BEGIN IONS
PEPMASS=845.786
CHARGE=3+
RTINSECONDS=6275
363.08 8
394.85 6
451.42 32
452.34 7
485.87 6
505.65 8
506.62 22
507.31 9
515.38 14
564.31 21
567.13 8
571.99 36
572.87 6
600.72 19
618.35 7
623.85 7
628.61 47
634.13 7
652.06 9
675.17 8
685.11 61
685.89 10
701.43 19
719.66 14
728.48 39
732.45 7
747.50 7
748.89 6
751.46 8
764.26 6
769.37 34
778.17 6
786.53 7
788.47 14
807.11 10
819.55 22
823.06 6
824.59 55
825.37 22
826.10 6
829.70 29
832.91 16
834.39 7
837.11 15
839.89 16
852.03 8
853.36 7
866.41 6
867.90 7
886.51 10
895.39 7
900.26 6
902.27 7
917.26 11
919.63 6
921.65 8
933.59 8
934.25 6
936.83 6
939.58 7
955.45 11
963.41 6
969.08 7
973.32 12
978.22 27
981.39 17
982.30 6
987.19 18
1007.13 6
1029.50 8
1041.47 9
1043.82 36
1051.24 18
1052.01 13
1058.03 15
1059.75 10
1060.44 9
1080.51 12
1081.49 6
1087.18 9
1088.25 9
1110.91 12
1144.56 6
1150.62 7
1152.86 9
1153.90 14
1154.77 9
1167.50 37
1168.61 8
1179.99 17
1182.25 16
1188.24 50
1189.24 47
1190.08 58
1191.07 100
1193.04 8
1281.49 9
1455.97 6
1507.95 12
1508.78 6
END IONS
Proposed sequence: [TMTpro]-EK[TMTpro]FEILSVESLC[Carbamidomethyl]EGMR
Certainty: 99%
Formula: C98[13C]14H185N23[15N]4O34S2 | Share of listed intensity explained: 24% | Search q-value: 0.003 | Protein: Protein RRP5 homolog (PDCD11, Q14690) | Species: Homo sapiens | Residues the ladder does not order: E1-K2, E9-S10, C12-E13, G14-R16
Fragment ions: 363.08 y(3) | 507.31 b(3)^2+ | 571.99 b(4)^2+ | 628.61 b(5)^2+ | 652.06 y(5) | 685.11 b(6)^2+ | 728.48 b(7)^2+ | 778.17 b(8)^2+ | 834.39 y(7)-H2O | 839.89 precursor-H2O^3+ | 866.41 b(2) | 886.51 b(10)^2+ | 933.59 b(11)-H2O^2+ | 963.41 y(8)-H2O | 981.39 y(8) | 982.30 y(8) iso1 | 1080.51 y(9) | 1081.49 y(9) iso1 | 1087.18 b(13)^2+ | 1167.50 y(10) | 1168.61 y(10) iso1 | 1455.97 b(7)

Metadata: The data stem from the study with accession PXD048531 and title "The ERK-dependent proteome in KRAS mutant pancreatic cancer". Sample: Homo sapiens. The sample: material: cultured cells; health: pancreatic ductal adenocarcinoma (KRAS mutant); extract: total peptides (global proteome); multiplexed conditions: SCH772984 1 uM vs vehicle (DMSO), 1 h and 24 h; fraction: 8. Proteolysis was carried out with trypsin. Instrument and fragmentation method: Orbitrap Fusion Lumos, CID. Low-resolution MS/MS; allow 0.5 m/z on fragment masses.